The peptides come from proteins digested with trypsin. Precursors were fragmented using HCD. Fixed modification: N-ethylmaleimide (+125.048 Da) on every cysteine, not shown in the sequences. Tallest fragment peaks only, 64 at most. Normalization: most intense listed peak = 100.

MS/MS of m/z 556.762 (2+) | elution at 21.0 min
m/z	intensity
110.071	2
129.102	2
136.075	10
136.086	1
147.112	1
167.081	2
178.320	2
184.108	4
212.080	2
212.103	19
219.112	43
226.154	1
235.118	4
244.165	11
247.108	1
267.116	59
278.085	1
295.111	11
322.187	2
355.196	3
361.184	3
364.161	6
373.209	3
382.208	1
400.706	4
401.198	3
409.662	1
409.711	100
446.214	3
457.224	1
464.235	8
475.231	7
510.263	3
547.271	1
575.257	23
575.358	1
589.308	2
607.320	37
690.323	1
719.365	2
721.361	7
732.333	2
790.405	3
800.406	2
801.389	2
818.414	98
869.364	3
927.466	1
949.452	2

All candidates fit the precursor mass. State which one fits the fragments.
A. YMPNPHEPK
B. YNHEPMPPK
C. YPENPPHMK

Option A.

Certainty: 0.99
Ions assigned: 147.112 -> y1; 244.165 -> y2; 373.209 -> y3; 510.263 -> y4; 607.320 -> y5; 721.361 -> y6; 361.184 -> y6^2+; 818.414 -> y7; 409.711 -> y7^2+; 949.452 -> y8; 475.231 -> y8^2+; 295.111 -> b2; 869.364 -> b7; 129.102 -> y1-H2O; 226.154 -> y2-H2O; 355.196 -> y3-H2O; 589.308 -> y5-H2O; 800.406 -> y7-H2O; 801.389 -> y7-NH3; 400.706 -> y7-H2O^2+; 401.198 -> y7-NH3^2+; 267.116 -> a2; 184.108 -> int. PN-CO; 212.103 -> int. PN; 235.118 -> int. PH; 364.161 -> int. PHE; 446.214 -> int. PNPH; 575.257 -> int. PNPHE; 110.071 -> imm H; 136.075 -> imm Y